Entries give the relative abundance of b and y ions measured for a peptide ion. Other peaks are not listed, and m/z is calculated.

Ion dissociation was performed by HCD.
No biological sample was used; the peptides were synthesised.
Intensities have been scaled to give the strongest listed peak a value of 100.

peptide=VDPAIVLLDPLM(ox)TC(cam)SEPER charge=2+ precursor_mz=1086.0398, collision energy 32
175.119|9 [y1]
312.155|8 [b3]
383.193|44 [b4]
401.214|33 [y3]
496.277|70 [b5]
595.345|36 [b6]
708.429|20 [b7]
777.320|6 [y6]
821.513|8 [b8]
878.367|12 [y7]
1235.539|100 [y10]
1350.566|60 [y11]
1463.651|43 [y12]
1576.734|27 [y13]
1675.803|22 [y14]

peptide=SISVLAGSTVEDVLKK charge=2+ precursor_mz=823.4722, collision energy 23
147.113|15 [y1]
201.123|14 [b2]
275.208|14 [y2]
288.155|15 [b3]
387.224|33 [b4]
388.292|13 [y3]
487.360|13 [y4]
500.308|30 [b5]
571.345|18 [b6]
573.822|5 [y11 2+]
602.387|9 [y5]
628.366|5 [b7]
630.364|24 [y12 2+]
679.898|19 [y13 2+]
715.398|4 [b8]
723.414|78 [y14 2+]
731.430|10 [y6]
816.446|4 [b9]
830.498|13 [y7]
931.546|14 [y8]
1018.578|22 [y9]
1044.557|3 [b11]
1075.599|100 [y10]
1146.636|77 [y11]
1159.584|4 [b12]
1258.652|3 [b13]
1259.721|41 [y12]
1358.789|4 [y13]
1445.821|10 [y14]
1499.832|4 [b15]

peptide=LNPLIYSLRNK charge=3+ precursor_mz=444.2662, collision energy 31
131.081|2 [y2 2+]
147.113|17 [y1]
228.134|42 [b2]
261.156|7 [y2]
325.187|8 [b3]
390.722|12 [y6 2+]
417.257|4 [y3]
438.271|5 [b4]
447.264|29 [y7 2+]
503.806|21 [y8 2+]
530.341|7 [y4]
552.332|100 [y9 2+]
609.354|14 [y10 2+]
617.373|34 [y5]
780.436|82 [y6]
893.520|67 [y7]
1006.604|17 [y8]

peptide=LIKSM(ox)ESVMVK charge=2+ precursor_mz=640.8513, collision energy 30
147.113|40 [y1]
227.175|13 [b2]
246.181|15 [y2]
377.222|10 [y3]
527.767|100 [y9 2+]
563.322|3 [y5]
584.309|23 [y10 2+]
692.365|4 [y6]
718.380|4 [b6]
839.400|10 [y7]
904.481|4 [b8]
926.432|45 [y8]
1035.521|9 [b9]
1054.527|42 [y9]
1134.590|3 [b10]

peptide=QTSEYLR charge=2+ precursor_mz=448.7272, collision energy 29
175.119|39 [y1]
230.114|5 [b2]
288.203|29 [y2]
334.174|3 [y5 2+]
451.266|84 [y3]
580.309|30 [y4]
667.341|100 [y5]
722.336|1 [b6]
768.389|20 [y6]

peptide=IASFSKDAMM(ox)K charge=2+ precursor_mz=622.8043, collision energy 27
147.113|22 [y1]
185.128|38 [b2]
272.160|17 [b3]
294.148|10 [y2]
487.228|13 [y8 2+]
496.226|17 [y4]
530.744|100 [y9 2+]
566.262|80 [y10 2+]
611.253|9 [y5]
739.348|13 [y6]
749.383|16 [b7]
820.420|3 [b8]
826.380|31 [y7]
951.460|11 [b9]
973.448|24 [y8]
1060.480|50 [y9]
1098.496|11 [b10]
1131.517|11 [y10]

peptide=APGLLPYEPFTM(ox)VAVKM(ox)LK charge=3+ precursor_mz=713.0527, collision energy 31
147.113|4 [y1]
169.097|8 [b2]
226.119|18 [b3]
260.197|3 [y2]
268.167|35 [y4 2+]
339.203|36 [b4]
402.754|1 [y7 2+]
407.232|3 [y3]
452.287|32 [b5]
476.272|3 [y8 2+]
526.796|3 [y9 2+]
535.327|8 [y4]
549.340|1 [b6]
600.330|4 [y10 2+]
634.396|7 [y5]
648.856|33 [y11 2+]
705.433|13 [y6]
713.378|30 [y12 2+]
794.909|5 [y13 2+]
804.501|7 [y7]
841.445|12 [b8]
843.436|100 [y14 2+]
899.978|20 [y15 2+]
951.537|4 [y8]
956.520|2 [y16 2+]
985.031|5 [y17 2+]
1052.584|5 [y9]
1085.567|4 [b10]
1199.653|2 [y10]
1296.705|20 [y11]
1333.650|1 [b12]
1425.748|2 [y12]
1685.864|1 [y14]

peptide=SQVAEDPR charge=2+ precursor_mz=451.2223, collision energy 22
175.119|3 [y1]
216.098|96 [b2]
272.172|96 [y2]
315.166|32 [b3]
386.203|10 [b4]
387.199|5 [y3]
516.241|12 [y4]
587.278|62 [y5]
630.273|17 [b6]
686.347|100 [y6]

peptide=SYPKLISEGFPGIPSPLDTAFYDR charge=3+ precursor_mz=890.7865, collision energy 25
175.119|4 [y1]
251.103|9 [b2]
290.146|2 [y2]
348.155|1 [b3]
395.229|2 [b7 2+]
453.209|3 [y3]
476.250|1 [b4]
488.261|1 [b9 2+]
549.267|47 [y9 2+]
561.795|4 [b10 2+]
589.334|3 [b5]
592.783|5 [y10 2+]
600.278|4 [y4]
610.322|4 [b11 2+]
638.832|17 [b12 2+]
641.309|97 [y11 2+]
671.315|4 [y5]
695.374|7 [b13 2+]
697.851|3 [y12 2+]
702.419|7 [b6]
743.901|1 [b14 2+]
772.362|8 [y6]
774.888|35 [y14 2+]
787.417|1 [b15 2+]
789.451|1 [b7]
848.422|1 [y15 2+]
887.389|6 [y7]
918.493|3 [b8]
975.515|6 [b9]
1000.473|2 [y8]
1097.526|16 [y9]
1122.583|32 [b10]
1184.558|5 [y10]
1210.628|1 [y22 2+]
1276.657|18 [b12]
1281.611|100 [y11]
1389.741|23 [b13]
1394.695|1 [y12]
1451.717|2 [y13]
1548.769|3 [y14]
1573.826|1 [b15]

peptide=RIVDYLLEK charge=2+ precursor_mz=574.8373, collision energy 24
147.113|57 [y1]
276.155|56 [y2]
369.261|3 [b3]
380.721|9 [b6 2+]
389.239|26 [y3]
437.263|14 [b7 2+]
484.288|100 [b4]
501.785|4 [b8 2+]
502.324|4 [y4]
647.351|19 [b5]
665.387|90 [y5]
760.435|62 [b6]
780.414|3 [y6]
873.519|87 [b7]
879.482|3 [y7]
992.566|4 [y8]
1002.562|78 [b8]

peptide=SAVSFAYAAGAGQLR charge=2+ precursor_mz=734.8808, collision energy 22
159.076|8 [b2]
175.119|7 [y1]
258.145|15 [b3]
288.203|10 [y2]
345.177|14 [b4]
416.262|5 [y3]
473.283|35 [y4]
492.245|11 [b5]
544.320|20 [y5]
562.796|4 [y11 2+]
563.282|25 [b6]
601.342|90 [y6]
606.312|9 [y12 2+]
655.846|8 [y13 2+]
672.379|81 [y7]
726.346|18 [b7]
743.416|79 [y8]
797.383|17 [b8]
868.420|18 [b9]
906.479|100 [y9]
925.441|6 [b10]
977.516|79 [y10]
996.479|10 [b11]
1053.500|1 [b12]
1124.585|31 [y11]
1181.559|4 [b13]
1211.617|42 [y12]
1294.643|3 [b14]
1310.685|1 [y13]

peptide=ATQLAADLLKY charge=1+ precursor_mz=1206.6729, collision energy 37
173.092|15 [b2]
301.151|100 [b3]
310.176|48 [y2]
414.235|70 [b4]
485.272|39 [b5]
536.344|4 [y4]
556.309|18 [b6]
651.371|4 [y5]
671.336|18 [b7]
722.408|2 [y6]
784.420|4 [b8]

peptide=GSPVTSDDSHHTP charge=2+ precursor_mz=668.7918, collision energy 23
116.071|2 [y1]
145.061|1 [b2]
217.118|4 [y2]
242.114|3 [b3]
341.182|8 [b4]
354.177|3 [y3]
442.230|6 [b5]
491.236|1 [y4]
498.704|4 [y9 2+]
529.262|1 [b6]
548.239|2 [y10 2+]
560.736|3 [b11 2+]
578.268|2 [y5]
596.765|100 [y11 2+]
611.260|58 [b12 2+]
640.281|3 [y12 2+]
644.289|1 [b7]
693.295|3 [y6]
759.316|1 [b8]
808.322|4 [y7]
895.354|14 [y8]
983.406|1 [b10]
996.402|27 [y9]
1095.470|4 [y10]
1120.465|4 [b11]
1192.523|2 [y11]
1221.513|3 [b12]

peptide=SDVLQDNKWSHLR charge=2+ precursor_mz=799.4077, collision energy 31
175.119|27 [y1]
203.066|12 [b2]
288.203|16 [y2]
302.135|98 [b3]
415.219|23 [b4]
425.262|18 [y3]
470.759|3 [y7 2+]
512.294|45 [y4]
528.273|3 [y8 2+]
543.277|6 [b5]
592.302|22 [y9 2+]
648.844|46 [y10 2+]
658.304|7 [b6]
698.373|100 [y5]
698.378|100 [y11 2+]
755.892|5 [y12 2+]
772.347|2 [b7]
826.468|15 [y6]
940.511|34 [y7]
1055.538|53 [y8]
1086.521|9 [b9]
1173.553|2 [b10]
1183.597|54 [y9]
1296.681|17 [y10]
1310.612|2 [b11]
1423.696|7 [b12]